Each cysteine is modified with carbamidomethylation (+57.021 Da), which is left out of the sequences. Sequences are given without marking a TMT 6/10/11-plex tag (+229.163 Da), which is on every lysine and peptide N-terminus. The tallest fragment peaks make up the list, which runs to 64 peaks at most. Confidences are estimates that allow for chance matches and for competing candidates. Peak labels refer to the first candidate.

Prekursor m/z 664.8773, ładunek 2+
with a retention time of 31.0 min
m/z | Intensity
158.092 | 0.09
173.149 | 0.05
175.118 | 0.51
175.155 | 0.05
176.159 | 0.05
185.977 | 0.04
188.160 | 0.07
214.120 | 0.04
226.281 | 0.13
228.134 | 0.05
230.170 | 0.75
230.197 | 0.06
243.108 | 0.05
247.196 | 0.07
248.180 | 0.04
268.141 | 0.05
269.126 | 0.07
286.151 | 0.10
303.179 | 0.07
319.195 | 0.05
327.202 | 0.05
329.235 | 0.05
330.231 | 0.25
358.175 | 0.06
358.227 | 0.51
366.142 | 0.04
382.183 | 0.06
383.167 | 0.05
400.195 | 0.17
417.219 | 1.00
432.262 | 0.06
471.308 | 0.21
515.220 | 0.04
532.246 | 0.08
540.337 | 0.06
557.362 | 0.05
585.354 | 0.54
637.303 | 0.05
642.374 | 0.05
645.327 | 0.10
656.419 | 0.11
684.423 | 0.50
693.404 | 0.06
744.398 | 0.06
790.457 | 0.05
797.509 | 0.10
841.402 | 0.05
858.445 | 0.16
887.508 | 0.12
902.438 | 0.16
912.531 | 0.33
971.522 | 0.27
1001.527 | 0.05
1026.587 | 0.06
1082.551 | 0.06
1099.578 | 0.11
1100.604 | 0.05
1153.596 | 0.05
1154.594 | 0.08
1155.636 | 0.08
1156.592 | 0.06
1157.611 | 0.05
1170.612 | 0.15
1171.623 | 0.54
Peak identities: {"175.118": "y1", "303.179": "y2", "417.219": "y3", "532.246": "y4", "645.327": "y5", "744.398": "y6", "858.445": "y7", "971.522": "y8", "358.227": "b1", "471.308": "b2", "585.354": "b3", "684.423": "b4", "797.509": "b5", "912.531": "b6", "1026.587": "b7", "158.092": "y1-17", "286.151": "y2-17", "400.195": "y3-17", "515.220": "y4-17", "330.231": "a1", "557.362": "a3", "214.120": "int. NV", "228.134": "int. LN", "243.108": "int. NQ", "327.202": "int. LNV", "230.170": "intact tag"}
Likeliest peptide: QLNVIDNQR
ID confidence: high
Modifications: only the fixed ones | Precursor mass error: -0.8 ppm | Share of listed intensity explained: 67% | Backbone bonds with an ion: 8 of 8 | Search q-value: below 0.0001 | Protein: Rap guanine nucleotide exchange factor 4 (RAPGEF4, Q8WZA2) | Residues: 989-997 | Species: Homo sapiens | Residues the ladder does not order: none

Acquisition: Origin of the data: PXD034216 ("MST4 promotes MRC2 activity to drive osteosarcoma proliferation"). The material is from Homo sapiens. Sample conditions: strain: SaOS-2; material: osteosarcoma cells; tmt mix: MST4 overexpression and empty vector control, three replicates each. The protease used was trypsin. Peptides were fragmented with HCD and the spectra were recorded on Orbitrap Fusion.